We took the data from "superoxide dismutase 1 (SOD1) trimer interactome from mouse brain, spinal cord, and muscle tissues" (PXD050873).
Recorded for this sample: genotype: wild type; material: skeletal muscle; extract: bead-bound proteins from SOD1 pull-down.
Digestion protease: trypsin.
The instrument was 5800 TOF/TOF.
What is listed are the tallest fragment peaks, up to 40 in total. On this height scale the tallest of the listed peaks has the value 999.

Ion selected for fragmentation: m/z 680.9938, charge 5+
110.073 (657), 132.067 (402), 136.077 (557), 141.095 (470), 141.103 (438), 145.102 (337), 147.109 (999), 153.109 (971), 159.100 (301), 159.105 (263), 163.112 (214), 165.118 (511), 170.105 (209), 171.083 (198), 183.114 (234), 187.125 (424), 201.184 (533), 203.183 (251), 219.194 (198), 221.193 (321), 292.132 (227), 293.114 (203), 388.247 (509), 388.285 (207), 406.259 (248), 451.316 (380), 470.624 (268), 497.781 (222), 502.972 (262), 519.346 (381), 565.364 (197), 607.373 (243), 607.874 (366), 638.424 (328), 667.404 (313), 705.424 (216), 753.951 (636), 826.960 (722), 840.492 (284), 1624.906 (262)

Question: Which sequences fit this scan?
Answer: (itraq8)-TIFK(itraq8)DFYELEPHK(itraq8)FQNK(itraq8) (confidence 99%)

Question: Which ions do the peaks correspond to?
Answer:
* 826.960 = b8++
* 110.073 = Imm-H
* 753.951 = y7++
* 136.077 = Imm-Y
* 519.346 = b2
* 451.316 = y1
* 638.424 = a3
* 840.492 = y4
* 470.624 = y6+++
* 502.972 = y7+++
* 406.259 = b1
* 607.373 = b5++
* 705.424 = y6++
* 565.364 = y2